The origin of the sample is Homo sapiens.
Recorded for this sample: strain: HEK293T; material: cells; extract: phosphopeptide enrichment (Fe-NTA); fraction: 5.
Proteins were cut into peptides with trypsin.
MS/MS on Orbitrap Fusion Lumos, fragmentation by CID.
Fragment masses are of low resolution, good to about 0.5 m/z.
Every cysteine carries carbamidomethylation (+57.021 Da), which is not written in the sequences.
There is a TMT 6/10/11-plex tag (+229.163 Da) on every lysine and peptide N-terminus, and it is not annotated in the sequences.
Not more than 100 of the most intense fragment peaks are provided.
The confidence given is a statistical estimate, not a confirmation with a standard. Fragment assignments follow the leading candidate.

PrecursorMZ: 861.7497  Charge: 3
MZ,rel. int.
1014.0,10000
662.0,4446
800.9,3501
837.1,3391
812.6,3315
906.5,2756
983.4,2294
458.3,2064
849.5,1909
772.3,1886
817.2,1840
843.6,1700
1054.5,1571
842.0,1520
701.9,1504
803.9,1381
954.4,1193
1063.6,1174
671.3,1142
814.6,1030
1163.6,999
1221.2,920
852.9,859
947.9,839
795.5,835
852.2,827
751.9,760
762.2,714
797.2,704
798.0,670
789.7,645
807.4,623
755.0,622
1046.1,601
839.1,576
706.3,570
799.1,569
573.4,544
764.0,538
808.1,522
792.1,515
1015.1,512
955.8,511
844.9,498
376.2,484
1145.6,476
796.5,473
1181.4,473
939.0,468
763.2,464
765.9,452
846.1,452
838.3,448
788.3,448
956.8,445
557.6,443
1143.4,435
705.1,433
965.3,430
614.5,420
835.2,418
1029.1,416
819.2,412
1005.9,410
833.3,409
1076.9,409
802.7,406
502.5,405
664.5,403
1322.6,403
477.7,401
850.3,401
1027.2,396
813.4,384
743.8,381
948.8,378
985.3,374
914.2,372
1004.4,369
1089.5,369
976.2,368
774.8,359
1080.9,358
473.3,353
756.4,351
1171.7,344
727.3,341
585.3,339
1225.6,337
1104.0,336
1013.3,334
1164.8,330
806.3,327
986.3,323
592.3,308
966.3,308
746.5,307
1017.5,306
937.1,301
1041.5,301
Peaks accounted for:
y3 458.3
y9 954.4
y10 1041.5
y12 1225.6
y13 1322.6
y13^2+ 662.0
y15^2+ 800.9
y17^2+ 906.5
b6 772.3
b8 983.4
b19^2+ 1014.0
b10-H3PO4 1163.6
b20-H2O^2+ 1054.5
y6 or b5 671.3
b17-H2O^2+ or y18-H2O^2+ 947.9
b20^2+ or b9-NH3 1063.6
b10-H3PO4 isotope 1164.8
Plausible peptides:
1. ESPAGTPNPT(+79.97)PPSSPSVGGVPWR	45%
2. ESPAGTPNPTPPSS(+79.97)PSVGGVPWR	35%
3. ESPAGTPNPTPPS(+79.97)SPSVGGVPWR	10%
Same sequence; the site is what is uncertain.
From protein: Serine/threonine-protein kinase BRSK2 (BRSK2, Q8IWQ3)
Organism: Homo sapiens
Precursor neutral mass: 2582.227 Da